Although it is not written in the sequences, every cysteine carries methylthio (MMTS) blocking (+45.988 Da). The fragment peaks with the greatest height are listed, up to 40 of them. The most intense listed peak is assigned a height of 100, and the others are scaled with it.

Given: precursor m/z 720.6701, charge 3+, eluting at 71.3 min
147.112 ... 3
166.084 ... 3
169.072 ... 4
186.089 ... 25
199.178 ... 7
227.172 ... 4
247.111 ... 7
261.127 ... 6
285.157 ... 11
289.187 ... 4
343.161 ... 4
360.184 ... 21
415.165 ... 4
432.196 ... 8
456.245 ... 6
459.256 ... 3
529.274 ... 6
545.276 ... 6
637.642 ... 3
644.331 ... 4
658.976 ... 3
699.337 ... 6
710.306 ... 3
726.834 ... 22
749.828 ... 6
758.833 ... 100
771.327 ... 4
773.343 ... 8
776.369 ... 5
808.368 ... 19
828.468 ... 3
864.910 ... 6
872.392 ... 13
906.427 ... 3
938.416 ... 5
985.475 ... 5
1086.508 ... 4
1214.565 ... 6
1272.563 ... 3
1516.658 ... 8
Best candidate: ANVM[Oxidation]LVPM[Oxidation]DATITHDDDAAK (confident, 99%)
Mods: oxidation on M4 and oxidation on M8 | Formula: C89H146N24O34S2 | Mass error: +0.5 ppm | Matched intensity: 74% | Protein match: SCP domain-containing protein (HPBE_LOCUS2941, A0A183F9U8) | Taxon: Heligmosomoides polygyrus | Observed mass: 2158.988 Da
Fragment annotation: y1 at 147.11; y3 at 289.19; y7 at 771.33; y9 at 985.48; y10 at 1086.51; y12 at 1272.56; y13^2+ at 710.31; y14 at 1516.66; y14^2+ at 758.83; y15^2+ at 808.37; y16^2+ at 864.91; y17^2+ at 938.42; y18^3+ at 658.98; b2 at 186.09; b3 at 285.16; b4 at 432.20; b5 at 545.28; y14-64^2+ at 726.83; y14-18^2+ at 749.83; y15-64^2+ at 776.37; y17-64^2+ at 906.43; b4-17 at 415.17; p-64^3+ at 699.34; int. VM[Oxidation] at 247.11; int. M[Oxidation]L at 261.13

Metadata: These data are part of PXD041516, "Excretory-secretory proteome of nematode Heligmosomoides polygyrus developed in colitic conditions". Taxon: Heligmosomoides polygyrus bakeri. Sample conditions: material: excretory-secretory products; time: L4 stage (6 days post infection). Peptides were produced with trypsin as the protease. The instrument used was LTQ Orbitrap Elite.